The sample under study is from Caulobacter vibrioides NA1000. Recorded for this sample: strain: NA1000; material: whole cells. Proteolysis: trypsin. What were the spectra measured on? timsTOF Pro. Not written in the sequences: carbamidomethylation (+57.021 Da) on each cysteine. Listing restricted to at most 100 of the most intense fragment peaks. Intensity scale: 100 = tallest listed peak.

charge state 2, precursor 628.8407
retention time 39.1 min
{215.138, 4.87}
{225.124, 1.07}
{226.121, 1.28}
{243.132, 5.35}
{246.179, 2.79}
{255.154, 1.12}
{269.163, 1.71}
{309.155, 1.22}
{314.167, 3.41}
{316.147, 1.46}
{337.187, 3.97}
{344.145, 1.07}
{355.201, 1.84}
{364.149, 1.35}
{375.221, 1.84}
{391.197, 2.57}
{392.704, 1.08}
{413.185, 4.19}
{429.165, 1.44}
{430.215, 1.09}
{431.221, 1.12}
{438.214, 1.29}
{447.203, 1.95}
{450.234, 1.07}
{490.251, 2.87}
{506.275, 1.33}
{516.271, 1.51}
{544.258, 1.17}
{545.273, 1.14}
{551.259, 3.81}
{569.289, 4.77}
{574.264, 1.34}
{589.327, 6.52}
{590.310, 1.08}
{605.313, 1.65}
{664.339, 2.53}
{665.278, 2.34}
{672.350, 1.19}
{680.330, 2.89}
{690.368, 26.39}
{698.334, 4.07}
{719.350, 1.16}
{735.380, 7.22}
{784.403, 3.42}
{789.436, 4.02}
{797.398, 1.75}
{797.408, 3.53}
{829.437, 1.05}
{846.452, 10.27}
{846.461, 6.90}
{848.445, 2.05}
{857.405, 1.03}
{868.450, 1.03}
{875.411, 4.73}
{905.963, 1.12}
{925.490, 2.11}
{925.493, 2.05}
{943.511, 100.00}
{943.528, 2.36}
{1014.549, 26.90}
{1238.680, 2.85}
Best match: ELAPGVTVDEVK
Confidence in the match: firm, 99%
Lower-ranked matches: n/a
Mods: none
Molecular formula: C55H93N13O20
Calculated monoisotopic mass: 1255.6660 Da
Precursor mass error: +0.7 ppm
Share of listed intensity explained: 67%
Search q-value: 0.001
Protein match: Succinyl-CoA:3-ketoacid-coenzyme A transferase subunit B (CCNA_00207, A0A0H3C682)
Taxon: Caulobacter vibrioides
Measured neutral mass: 1255.667 Da
Cleavage: one end was not made by the enzyme
Order not shown by the fragments: E1-L2, V11-K12
Fragment annotation:
246.179  y2
375.221  y3
490.251  y4
589.327  y5
690.368  y6
789.436  y7
846.461  y8
943.511  y9
1014.549  y10
243.132  b2
314.167  b3
672.350  y6-H2O
829.437  y8-NH3
925.493  y9-H2O
225.124  b2-H2O
450.234  b5-H2O
215.138  a2
344.145  int VDE
355.201  int PGVT